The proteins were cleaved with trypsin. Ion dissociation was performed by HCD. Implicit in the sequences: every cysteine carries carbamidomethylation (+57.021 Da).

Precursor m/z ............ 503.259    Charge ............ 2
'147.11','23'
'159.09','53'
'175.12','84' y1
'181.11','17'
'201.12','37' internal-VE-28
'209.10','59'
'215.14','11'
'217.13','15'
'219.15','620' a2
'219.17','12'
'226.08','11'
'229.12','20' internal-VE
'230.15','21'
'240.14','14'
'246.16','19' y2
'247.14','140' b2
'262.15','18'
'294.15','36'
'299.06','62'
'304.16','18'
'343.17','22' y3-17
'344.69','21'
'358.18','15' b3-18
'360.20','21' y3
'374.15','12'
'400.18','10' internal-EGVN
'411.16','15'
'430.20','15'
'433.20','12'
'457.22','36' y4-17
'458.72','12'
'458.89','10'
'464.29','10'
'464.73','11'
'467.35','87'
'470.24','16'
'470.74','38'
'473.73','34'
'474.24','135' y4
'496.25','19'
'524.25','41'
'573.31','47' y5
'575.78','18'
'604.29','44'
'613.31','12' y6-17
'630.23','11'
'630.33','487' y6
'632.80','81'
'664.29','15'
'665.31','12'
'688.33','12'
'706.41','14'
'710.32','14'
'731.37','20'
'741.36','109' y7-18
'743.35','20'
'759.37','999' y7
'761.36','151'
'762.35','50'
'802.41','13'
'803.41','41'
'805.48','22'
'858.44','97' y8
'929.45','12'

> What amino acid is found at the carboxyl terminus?
Arginine [R].

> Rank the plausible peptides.
FVEGVNNAR
Certainty: 0.99
Close rivals: none in contention

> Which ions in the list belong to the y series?
y1, y2, y3, y4, y5, y6, y7 and y8.